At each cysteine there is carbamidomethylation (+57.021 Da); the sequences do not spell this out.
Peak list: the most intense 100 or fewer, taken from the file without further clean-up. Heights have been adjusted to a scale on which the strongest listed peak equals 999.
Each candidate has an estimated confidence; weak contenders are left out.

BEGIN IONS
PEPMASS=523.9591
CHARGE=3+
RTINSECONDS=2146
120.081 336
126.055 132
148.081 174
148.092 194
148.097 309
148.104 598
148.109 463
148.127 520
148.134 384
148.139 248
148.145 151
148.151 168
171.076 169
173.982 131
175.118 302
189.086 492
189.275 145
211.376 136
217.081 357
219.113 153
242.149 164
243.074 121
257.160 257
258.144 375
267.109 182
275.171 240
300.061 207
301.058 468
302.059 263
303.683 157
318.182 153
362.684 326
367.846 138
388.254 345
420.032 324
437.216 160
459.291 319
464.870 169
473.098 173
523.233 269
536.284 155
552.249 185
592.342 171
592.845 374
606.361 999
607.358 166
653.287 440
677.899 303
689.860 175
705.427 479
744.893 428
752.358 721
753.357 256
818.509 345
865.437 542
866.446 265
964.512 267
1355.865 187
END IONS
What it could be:
* SEGIHEVLVFAIQK	0.99
Modified residues: none
Formula: C72H116N18O21
Calculated monoisotopic mass: 1568.8562 Da
Intensity explained: 49%
Bond coverage: 9 of 13
From protein: Alpha-centractin (ACTR1A, P61163)
Taxon: Homo sapiens
Order not shown by the fragments: S1-E2, G3-I4, H5-E6, Q13-K14
Ions assigned:
120.081 → imm(F)
189.086 → a2
217.081 → b2
219.113 → internal FA
242.149 → internal IQ
257.160 → y2-H2O
258.144 → y2-NH3
267.109 → internal HE
275.171 → y2
303.683 → y5 2+
318.182 → internal VFA
388.254 → y3
437.216 → internal EGIH
459.291 → y4
592.342 → y10 2+
606.361 → y5
653.287 → b6
705.427 → y6
752.358 → b7
753.357 → b7 M+1
818.509 → y7
865.437 → b8
866.446 → b8 M+1
964.512 → b9

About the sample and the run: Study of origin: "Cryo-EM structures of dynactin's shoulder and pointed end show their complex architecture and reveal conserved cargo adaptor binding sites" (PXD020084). The sample was taken from Homo sapiens. Conditions of this sample: run type: fraction series; material: purified dynactin complex from brain; treatment: BS3 crosslinking; dose: 1.5 mM BS3; time: 2 hours crosslinking at 4 °C; extract: peptide size exclusion crosslink enrichment; fraction: SEC fraction 8. Proteins were cut into peptides with trypsin. The instrument in this experiment was Orbitrap Fusion Lumos.